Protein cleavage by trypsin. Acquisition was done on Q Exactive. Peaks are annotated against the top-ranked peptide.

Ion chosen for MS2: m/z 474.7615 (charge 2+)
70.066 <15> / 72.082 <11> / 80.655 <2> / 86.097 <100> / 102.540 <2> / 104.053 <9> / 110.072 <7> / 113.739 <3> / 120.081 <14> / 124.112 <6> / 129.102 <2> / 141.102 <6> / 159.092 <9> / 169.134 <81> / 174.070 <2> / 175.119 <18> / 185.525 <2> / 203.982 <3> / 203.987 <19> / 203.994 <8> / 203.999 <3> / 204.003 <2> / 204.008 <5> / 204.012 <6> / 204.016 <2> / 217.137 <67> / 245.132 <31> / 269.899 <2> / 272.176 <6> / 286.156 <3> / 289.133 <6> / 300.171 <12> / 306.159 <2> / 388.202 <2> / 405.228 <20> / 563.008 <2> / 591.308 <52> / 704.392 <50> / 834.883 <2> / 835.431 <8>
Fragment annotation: 175.119 is y1, 306.159 is y2, 405.228 is y3, 591.308 is y4, 704.392 is y5, 835.431 is y6, 245.132 is b2, 289.133 is y2-NH3, 388.202 is y3-NH3, 217.137 is a2, 272.176 is internal-IW-CO, 286.156 is internal-WV, 300.171 is internal-IW, 72.082 is immonium V, 86.097 is immonium L/I, 104.053 is immonium M, 159.092 is immonium W
Leading candidate: LMIWVMR (confidence 0.99)
PTMs: none
Formula: C44H73N11O8S2
Intensity explained: 68%
Cleavages seen: 6 of 6
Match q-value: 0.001
Measured neutral mass: 947.508 Da